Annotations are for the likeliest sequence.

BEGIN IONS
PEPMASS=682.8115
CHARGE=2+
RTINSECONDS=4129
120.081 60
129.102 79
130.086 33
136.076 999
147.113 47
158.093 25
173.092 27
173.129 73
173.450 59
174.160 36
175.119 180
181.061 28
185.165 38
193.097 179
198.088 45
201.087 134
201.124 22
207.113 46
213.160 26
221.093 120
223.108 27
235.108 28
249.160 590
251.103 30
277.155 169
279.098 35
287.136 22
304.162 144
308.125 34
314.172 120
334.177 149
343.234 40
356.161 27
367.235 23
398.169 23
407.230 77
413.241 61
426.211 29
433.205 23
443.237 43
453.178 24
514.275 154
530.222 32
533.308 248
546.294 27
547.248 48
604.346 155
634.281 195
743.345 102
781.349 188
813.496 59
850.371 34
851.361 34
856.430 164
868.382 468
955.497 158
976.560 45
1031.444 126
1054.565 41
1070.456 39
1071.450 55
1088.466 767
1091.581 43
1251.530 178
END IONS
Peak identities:
175.119 → y1
304.162 → y2
433.205 → y3
547.248 → y4
634.281 → y5
781.349 → y6
868.382 → y7
1031.444 → y8
1088.466 → y9
1251.530 → y10
277.155 → b2
334.177 → b3
158.093 → y1-17
287.136 → y2-17
530.222 → y4-17
850.371 → y7-18
851.361 → y7-17
1070.456 → y9-18
1071.450 → y9-17
249.160 → a2
193.097 → int YG-28
207.113 → int SF-28
221.093 → int YG
223.108 → int YS-28
235.108 → int SF
251.103 → int YS
308.125 → int GYS
398.169 → int YSF
120.081 → Imm-F
136.076 → Imm-Y
Putative peptide: IYGYSFSNEER
Assignment confidence: firm
Molecular formula: C61H85N15O21 | Monoisotopic mass: 1363.6044 Da | Intensity explained: 68% | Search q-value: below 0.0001 | Observed mass: 1363.608 Da

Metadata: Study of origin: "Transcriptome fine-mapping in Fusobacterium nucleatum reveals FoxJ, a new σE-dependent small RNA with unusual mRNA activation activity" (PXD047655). The sample originates from Fusobacterium nucleatum subsp. nucleatum ATCC 23726. Experimental condition: strain: ATCC 23726; material: cells; genome: NZ_CP028109.1. The sample was digested using trypsin. Instrument = Orbitrap Fusion; fragmentation = HCD.